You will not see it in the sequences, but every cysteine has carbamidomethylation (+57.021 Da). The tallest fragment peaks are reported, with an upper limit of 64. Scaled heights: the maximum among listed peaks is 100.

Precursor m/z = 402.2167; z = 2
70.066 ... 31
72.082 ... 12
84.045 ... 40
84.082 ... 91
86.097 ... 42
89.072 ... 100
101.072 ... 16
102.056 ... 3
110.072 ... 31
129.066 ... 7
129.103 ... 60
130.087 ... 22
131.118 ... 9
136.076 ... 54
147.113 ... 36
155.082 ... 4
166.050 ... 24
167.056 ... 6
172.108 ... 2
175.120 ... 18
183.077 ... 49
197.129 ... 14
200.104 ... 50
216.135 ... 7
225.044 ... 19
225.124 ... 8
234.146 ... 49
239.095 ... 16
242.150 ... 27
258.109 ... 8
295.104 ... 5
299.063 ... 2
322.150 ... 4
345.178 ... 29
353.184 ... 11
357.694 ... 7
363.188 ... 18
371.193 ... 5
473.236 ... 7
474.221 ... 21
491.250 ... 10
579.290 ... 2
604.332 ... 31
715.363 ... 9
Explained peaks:
y1 +K	147.113
y2 +S	234.146
y3 +E	363.188
y4 +Q	491.250
y5 +L	604.332
b2 +AQ	200.104
y1-H2O	129.103
y1-NH3	130.087
y2-H2O	216.135
y3-H2O	345.178
y4-H2O	473.236
y4-NH3	474.221
y6-NH3	715.363
y6-H2O^2	357.694
b2-NH3	183.077
a2	172.108
int LQE-H2O	353.184
int LQE	371.193
imm(E-H2O)	84.045
imm(K-NH3)	84.082
imm(L/I)	86.097
imm(Q)	101.072
imm(E)	102.056
Match: AQLQESK
Reliability: near certain, 99%
PTMs: none
Molecular formula: C33H58N10O13
Mass error: +0.5 ppm
Intensity explained: 61%
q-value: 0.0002
Order taken from the database: A1-Q2

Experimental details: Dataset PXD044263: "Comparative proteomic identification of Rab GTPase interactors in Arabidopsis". Origin (species): Arabidopsis thaliana. Sample conditions: strain: Col-0; material: roots; treatment: naphthyl acetic acid; dose: 5 µM; time: 3 days after treatment (17 days growth); medium: 0.3x Murashige and Skoog, 1% sucrose, liquid; extract: anti-GFP co-immunoprecipitation of crosslinked microsomes. The peptides result from digestion with trypsin. Source instrument: Q Exactive.